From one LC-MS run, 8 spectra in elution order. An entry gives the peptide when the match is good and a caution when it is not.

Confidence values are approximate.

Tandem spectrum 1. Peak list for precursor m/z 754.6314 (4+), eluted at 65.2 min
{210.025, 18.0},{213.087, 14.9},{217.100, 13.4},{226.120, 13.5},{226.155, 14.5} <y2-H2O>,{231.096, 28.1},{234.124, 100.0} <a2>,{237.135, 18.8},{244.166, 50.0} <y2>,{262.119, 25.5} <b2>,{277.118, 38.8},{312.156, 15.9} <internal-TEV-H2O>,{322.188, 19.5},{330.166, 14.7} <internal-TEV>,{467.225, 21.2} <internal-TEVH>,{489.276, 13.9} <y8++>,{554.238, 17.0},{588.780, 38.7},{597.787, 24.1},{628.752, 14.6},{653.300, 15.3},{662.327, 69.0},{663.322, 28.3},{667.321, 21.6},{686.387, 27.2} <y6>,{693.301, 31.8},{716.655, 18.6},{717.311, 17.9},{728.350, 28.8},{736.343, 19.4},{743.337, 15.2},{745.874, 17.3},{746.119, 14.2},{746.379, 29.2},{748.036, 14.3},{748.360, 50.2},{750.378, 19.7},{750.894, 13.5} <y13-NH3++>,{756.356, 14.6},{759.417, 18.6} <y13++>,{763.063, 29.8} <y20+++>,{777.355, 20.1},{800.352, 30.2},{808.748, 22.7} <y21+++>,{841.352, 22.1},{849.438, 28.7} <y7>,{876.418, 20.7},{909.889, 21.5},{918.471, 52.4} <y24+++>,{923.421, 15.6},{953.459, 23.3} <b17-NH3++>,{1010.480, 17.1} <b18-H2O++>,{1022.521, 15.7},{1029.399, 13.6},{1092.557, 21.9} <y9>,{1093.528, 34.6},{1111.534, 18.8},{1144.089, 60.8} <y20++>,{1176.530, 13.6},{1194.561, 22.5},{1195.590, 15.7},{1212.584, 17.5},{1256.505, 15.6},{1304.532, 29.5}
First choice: NFTEVHPDYGSHIQALLDKYNAEKPK isolated at M+1
Reliability: 90%
Not ruled out: none

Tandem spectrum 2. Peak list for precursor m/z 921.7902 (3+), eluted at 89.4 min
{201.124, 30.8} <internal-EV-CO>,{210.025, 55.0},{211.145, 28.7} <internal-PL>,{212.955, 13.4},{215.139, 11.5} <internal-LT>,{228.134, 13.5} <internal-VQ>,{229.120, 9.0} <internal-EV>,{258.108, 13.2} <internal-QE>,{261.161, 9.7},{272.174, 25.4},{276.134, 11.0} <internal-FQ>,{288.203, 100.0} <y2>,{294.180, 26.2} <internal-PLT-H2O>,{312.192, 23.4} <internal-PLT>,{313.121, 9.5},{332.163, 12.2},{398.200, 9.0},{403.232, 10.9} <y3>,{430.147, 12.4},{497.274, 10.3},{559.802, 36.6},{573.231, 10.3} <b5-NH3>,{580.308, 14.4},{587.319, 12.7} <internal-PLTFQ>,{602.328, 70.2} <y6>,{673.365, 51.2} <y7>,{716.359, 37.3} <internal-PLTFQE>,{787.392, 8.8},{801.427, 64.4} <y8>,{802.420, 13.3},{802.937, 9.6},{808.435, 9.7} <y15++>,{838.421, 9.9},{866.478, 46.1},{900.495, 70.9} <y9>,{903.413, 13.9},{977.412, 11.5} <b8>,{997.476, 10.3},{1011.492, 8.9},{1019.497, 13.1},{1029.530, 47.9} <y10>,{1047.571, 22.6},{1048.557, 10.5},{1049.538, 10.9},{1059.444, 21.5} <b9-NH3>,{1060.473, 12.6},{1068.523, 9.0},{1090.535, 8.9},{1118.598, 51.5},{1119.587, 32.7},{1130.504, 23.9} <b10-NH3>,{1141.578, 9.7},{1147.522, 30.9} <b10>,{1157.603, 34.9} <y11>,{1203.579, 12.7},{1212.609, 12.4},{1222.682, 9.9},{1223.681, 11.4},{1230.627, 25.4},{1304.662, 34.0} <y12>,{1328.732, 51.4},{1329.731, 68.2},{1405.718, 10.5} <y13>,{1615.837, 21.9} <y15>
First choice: QAFQDWSNVAPLTFQEVQAGAADIR isolated at M+1
Reliability: 90%
Not ruled out: none

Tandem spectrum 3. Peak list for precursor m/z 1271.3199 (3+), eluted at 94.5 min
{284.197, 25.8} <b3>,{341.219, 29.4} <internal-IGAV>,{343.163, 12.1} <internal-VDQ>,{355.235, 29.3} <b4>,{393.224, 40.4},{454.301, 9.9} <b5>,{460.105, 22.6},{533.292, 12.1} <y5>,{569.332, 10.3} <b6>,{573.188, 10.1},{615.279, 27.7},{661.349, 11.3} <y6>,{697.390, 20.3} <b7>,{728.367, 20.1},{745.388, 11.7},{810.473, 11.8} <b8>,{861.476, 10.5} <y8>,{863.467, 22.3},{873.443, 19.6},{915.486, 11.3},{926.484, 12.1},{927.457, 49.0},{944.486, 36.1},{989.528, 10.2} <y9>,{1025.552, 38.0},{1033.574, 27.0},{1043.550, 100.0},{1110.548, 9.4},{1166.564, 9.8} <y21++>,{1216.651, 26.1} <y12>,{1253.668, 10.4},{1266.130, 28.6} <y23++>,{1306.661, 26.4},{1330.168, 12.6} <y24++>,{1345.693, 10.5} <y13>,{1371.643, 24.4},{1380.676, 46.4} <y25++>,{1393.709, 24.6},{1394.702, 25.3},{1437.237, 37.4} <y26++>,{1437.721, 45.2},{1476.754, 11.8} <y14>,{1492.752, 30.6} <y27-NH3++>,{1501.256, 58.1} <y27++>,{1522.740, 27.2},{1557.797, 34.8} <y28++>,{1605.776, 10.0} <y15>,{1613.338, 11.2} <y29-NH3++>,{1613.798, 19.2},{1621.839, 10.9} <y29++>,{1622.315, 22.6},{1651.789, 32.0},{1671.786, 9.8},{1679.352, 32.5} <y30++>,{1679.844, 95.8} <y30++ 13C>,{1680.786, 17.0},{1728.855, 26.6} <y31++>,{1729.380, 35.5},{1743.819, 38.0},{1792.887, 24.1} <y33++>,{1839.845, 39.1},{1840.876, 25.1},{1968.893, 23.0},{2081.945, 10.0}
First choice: IIGAVDQIQLTQAQLEERQAEMEGAVQSIQGELSK isolated at M+1
Reliability: 90%
Not ruled out: none

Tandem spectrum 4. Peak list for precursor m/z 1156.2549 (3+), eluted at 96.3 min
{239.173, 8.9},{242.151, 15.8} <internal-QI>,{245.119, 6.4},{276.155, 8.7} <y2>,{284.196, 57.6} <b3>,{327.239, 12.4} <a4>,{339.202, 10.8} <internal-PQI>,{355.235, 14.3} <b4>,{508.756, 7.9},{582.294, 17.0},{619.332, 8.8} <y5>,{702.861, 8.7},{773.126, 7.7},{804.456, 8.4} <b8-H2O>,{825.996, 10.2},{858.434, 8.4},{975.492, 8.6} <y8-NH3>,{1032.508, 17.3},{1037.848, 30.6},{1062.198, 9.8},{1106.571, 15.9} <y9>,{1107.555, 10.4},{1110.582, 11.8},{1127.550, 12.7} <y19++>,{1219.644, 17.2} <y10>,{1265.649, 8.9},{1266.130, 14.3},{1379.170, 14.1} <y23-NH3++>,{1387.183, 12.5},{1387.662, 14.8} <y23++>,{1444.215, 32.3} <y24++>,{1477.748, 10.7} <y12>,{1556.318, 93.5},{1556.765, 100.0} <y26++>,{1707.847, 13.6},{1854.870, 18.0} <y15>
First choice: LGLAPQIQ[+0.9840]DLYGKVDFTEEEINNMKTELEK
Reliability: 70%
Not ruled out: LGLAPQIQDLYGKVDFTEEEINNMKTELEK isolated at M+1 (15%); something else (15%)
The extra dalton could be deamidation or an isotope peak.

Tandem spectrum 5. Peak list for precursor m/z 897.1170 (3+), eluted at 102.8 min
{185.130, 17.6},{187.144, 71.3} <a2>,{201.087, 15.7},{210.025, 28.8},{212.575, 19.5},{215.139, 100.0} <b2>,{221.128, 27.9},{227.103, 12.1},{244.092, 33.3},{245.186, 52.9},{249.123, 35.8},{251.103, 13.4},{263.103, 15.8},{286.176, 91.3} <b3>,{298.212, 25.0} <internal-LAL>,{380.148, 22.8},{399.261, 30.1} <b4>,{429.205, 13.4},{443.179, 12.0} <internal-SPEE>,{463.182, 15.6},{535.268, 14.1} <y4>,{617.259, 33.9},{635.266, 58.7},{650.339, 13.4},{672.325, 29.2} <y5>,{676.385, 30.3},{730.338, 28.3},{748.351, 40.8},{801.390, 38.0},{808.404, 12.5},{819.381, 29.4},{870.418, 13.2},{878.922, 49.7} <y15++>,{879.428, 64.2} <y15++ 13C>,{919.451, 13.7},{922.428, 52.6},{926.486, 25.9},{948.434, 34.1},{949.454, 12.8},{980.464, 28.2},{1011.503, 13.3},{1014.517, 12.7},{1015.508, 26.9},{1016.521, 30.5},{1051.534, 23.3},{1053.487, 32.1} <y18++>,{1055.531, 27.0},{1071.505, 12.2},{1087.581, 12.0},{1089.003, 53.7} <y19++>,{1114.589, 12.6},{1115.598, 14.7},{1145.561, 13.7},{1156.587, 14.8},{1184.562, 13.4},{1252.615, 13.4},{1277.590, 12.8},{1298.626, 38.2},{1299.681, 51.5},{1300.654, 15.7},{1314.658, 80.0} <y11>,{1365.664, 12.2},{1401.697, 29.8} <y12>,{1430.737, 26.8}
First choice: TLALLAFDSPEESPFGDLLHTMQR isolated at M+1
Reliability: 90%
Not ruled out: none

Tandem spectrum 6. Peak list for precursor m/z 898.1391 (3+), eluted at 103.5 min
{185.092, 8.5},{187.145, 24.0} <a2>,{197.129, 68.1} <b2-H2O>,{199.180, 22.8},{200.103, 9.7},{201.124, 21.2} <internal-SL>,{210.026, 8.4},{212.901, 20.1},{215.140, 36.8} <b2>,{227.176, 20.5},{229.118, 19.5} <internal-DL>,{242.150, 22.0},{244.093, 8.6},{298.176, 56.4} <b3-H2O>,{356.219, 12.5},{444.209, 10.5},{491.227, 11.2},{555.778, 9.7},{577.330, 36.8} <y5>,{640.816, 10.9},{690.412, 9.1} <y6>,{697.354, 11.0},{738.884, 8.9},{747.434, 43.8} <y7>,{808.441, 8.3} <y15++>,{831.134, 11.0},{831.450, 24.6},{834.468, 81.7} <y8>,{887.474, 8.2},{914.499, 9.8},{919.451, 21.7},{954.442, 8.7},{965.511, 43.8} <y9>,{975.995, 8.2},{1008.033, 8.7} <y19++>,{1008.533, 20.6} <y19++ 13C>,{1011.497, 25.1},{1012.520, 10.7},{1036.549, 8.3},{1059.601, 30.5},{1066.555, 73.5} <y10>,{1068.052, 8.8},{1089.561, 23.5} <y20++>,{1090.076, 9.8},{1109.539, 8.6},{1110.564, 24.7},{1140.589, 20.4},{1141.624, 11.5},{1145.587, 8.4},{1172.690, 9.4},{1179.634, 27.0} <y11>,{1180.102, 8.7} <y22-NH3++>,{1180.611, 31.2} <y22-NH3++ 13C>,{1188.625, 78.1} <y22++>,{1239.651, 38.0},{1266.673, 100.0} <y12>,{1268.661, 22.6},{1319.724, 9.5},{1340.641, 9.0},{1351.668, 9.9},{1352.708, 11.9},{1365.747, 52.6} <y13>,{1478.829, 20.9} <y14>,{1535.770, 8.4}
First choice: LTTPTYGDLNHLVSLTMSGITTSLR isolated at M+1
Reliability: 90%
Not ruled out: none

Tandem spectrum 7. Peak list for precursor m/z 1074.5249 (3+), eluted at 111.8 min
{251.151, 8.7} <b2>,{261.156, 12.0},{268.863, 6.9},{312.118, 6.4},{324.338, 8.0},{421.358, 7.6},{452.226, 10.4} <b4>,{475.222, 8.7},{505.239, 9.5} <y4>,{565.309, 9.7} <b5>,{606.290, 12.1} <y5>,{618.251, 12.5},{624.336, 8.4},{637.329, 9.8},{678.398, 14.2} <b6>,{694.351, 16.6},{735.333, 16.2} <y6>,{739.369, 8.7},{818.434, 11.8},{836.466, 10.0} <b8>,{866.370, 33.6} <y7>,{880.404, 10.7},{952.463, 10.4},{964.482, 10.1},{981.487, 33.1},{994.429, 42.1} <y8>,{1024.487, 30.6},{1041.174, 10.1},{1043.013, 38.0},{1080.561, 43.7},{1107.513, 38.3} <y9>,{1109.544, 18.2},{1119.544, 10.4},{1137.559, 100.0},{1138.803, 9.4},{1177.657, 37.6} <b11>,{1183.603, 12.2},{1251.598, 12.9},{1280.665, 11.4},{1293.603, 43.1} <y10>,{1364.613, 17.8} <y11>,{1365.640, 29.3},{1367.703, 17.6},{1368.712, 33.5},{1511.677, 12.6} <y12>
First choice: LHNSLIASILDPYSN[+0.9840]AFAWLQMETSNER
Reliability: 80%
Not ruled out: LHNSLIASILDPYSNAFAWLQMETSNER isolated at M+1 (20%)
The extra dalton could be deamidation or an isotope peak.

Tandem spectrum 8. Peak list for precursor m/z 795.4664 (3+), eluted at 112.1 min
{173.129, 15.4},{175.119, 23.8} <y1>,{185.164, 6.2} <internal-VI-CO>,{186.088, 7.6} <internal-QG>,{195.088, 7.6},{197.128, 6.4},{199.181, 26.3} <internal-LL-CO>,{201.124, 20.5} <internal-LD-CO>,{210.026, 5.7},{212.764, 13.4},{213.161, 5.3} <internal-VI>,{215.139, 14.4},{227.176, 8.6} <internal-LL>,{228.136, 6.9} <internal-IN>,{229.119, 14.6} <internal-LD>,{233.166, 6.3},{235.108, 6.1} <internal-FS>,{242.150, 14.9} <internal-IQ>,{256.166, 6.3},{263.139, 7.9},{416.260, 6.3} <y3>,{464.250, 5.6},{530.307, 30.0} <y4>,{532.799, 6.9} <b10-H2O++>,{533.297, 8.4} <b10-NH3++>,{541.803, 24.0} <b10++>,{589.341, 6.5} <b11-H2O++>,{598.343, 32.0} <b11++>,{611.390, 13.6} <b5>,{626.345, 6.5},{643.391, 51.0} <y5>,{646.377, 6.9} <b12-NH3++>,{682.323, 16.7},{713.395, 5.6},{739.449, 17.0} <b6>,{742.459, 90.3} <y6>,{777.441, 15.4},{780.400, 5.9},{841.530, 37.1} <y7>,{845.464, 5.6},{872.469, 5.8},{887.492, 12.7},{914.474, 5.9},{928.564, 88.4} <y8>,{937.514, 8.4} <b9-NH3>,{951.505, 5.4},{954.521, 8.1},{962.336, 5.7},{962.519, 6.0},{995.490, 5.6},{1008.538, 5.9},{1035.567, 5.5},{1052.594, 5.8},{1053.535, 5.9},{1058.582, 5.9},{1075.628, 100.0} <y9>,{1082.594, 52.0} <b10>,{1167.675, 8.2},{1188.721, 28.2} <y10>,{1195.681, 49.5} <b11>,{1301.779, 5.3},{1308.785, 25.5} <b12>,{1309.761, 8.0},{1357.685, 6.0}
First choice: IRLDIQGTGQLLFSVVINQLR isolated at M+1
Reliability: 90%
Not ruled out: none

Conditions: The sample under study is from Homo sapiens. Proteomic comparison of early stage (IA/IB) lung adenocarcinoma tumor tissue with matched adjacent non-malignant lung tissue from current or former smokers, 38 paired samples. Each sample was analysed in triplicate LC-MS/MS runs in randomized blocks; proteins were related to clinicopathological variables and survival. Sample details: material: lung tissue; clinical group: lung adenocarcinoma tumor; method: nanoLC-MS/MS, Q Exactive Plus, data-dependent, label-free. The digesting enzyme was trypsin. The fragmentation method was HCD.